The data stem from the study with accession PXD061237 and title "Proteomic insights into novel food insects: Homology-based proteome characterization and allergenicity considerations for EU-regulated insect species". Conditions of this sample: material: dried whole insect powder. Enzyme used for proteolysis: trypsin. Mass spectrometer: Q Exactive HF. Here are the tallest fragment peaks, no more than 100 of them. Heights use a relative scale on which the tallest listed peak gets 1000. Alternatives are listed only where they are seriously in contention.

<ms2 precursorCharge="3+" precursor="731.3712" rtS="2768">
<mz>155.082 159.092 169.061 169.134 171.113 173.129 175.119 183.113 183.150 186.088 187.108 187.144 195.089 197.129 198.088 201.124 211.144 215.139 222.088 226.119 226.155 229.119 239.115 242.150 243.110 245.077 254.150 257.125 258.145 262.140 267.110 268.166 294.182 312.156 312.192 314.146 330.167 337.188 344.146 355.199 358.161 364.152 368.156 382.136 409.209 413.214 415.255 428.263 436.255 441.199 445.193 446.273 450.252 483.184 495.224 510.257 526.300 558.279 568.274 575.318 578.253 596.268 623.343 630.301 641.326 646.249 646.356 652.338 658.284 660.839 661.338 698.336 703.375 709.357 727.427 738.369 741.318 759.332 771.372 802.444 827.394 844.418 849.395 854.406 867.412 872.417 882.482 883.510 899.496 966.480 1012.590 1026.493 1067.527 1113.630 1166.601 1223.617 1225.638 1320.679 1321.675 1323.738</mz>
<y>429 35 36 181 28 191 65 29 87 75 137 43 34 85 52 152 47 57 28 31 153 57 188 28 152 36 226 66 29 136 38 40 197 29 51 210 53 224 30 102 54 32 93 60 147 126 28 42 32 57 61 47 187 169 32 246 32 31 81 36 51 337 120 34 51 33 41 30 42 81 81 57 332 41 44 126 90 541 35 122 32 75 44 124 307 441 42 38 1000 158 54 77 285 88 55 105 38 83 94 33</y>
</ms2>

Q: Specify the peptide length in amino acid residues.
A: The peptide has 19 residues.

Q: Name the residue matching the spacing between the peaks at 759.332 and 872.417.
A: The difference is 113.085, which corresponds to leucine or isoleucine (L/I), residue mass 113.084.

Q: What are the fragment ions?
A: 262.14 -> y2 +DK | 409.21 -> y3 +F | 510.26 -> y4 +T | 623.34 -> y5 +I | 738.37 -> y6 +D | 867.41 -> y7 +E | 966.48 -> y8 +V | 1067.53 -> y9 +T | 1166.60 -> y10 +V | 1223.62 -> y11 +G | 1320.68 -> y12 +P | 660.84 -> y12(2+) | 239.12 -> b2 +TH | 368.16 -> b3 +E | 483.18 -> b4 +D | 596.27 -> b5 +L | 759.33 -> b6 +Y | 872.42 -> b7 +L | 1026.49 -> b9 +PG | 849.40 -> y7-18 | 578.25 -> b5-18 | 741.32 -> b6-18 | 854.41 -> b7-18 | 568.27 -> a5 | 844.42 -> a7 | 254.15 -> internal-PGV | 258.15 -> internal-GVT | 268.17 -> internal-LPG | 312.16 -> internal-TVE-18 | 330.17 -> internal-TVE | 344.15 -> internal-VED | 355.20 -> internal-PGVT | 358.16 -> internal-EDL | 364.15 -> internal-TFD | 382.14 -> internal-HED | 445.19 -> internal-TVED | 495.22 -> internal-HEDL | 661.34 -> y12(2+) 13C | 1321.68 -> y12 13C

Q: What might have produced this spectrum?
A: {"THEDLYLPGVTVEDITFDK": "99%"}

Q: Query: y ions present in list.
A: y2, y3, y4, y5, y6, y7, y8, y9, y10, y11 and y12.

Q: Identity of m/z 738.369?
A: Peak at m/z 738.369, assigned y6: the last 6 residues (DITFDK), charge 1+.

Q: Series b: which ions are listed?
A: b2, b3, b4, b5, b6, b7 and b9.